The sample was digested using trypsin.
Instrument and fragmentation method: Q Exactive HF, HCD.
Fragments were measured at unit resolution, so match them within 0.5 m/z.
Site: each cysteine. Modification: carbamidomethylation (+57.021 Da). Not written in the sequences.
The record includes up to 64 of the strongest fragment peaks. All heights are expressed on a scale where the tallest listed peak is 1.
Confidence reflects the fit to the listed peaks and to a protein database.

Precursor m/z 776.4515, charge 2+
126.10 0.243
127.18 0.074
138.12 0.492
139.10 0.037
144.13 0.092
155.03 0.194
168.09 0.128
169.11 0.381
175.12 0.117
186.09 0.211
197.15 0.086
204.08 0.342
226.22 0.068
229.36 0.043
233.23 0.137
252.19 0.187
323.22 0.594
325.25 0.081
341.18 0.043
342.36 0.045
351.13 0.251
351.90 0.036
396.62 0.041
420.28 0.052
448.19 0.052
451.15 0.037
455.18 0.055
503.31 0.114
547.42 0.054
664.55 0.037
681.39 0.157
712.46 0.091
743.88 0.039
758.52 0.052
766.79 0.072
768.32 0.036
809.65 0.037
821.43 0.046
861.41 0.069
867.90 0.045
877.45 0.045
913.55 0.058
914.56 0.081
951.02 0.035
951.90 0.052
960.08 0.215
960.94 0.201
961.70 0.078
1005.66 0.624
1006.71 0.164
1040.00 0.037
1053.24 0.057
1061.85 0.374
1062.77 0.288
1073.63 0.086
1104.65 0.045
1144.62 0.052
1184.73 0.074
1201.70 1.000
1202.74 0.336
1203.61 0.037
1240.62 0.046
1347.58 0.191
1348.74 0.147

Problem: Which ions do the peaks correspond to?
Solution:
341.18: y3
681.39: y6
809.65: y7
1005.66: y9
503.31: y9²⁺
1104.65: y10
1201.70: y11
155.03: b2
252.19: b3
351.13: b4
448.19: b5
547.42: b6
226.22: y2-H2O
1184.73: y11-NH3
420.28: a5
323.22: y3-H2O or a4
1006.71: y9 iso1
1202.74: y11 iso1

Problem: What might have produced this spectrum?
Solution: PGPVPVPVQPSRPPK
Reliability: high, 99%